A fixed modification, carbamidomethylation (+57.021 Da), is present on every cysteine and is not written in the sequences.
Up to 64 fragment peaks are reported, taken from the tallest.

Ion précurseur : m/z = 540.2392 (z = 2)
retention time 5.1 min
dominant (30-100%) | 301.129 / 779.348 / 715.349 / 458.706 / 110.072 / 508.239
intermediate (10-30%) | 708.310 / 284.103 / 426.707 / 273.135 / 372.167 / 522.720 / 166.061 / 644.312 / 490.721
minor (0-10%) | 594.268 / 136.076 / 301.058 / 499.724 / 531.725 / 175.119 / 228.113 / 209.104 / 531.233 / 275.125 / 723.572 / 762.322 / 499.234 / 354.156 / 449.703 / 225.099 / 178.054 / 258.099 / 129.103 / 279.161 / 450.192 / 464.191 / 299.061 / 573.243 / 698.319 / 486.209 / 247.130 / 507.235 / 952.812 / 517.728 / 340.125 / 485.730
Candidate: YHANSM(ox)GQR
Posterior probability: 0.99
Other candidates: none in contention
Modifications: oxidation on M6
Molecular formula: C43H66N16O15S
Monoisotopic mass: 1078.4614 Da
Intensity explained: 83%
Taxon: Homo sapiens
Order not fixed by the main ion series: M6-Q8
Peak assignments: immonium H = 110.072 | immonium Y = 136.076 | y(1) = 175.119 | HA internal = 209.104 | a(2) = 273.135 | b(2) = 301.129 | b(3)-H2O = 354.156 | b(3) = 372.167 | y(8)-CH4SO++ = 426.707 | y(8)-H2O++ = 449.703 | y(8)-NH3++ = 450.192 | y(8)++ = 458.706 | b(4) = 486.209 | y(4) = 507.235 | prec-CH4SO++ = 508.239 | prec-H2O++ = 531.233 | prec-NH3++ = 531.725 | b(5) = 573.243 | y(5) = 594.268 | y(6)-CH4SO = 644.312 | y(6) = 708.310 | y(7)-CH4SO = 715.349 | y(7)-NH3 = 762.322 | y(7) = 779.348

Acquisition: The sample under study is from Homo sapiens. Sample details: strain: U2OS; material: cells; method: Q Exactive HF; fraction: F1. The enzyme used for digestion was trypsin. For these spectra the fragmentation method was HCD.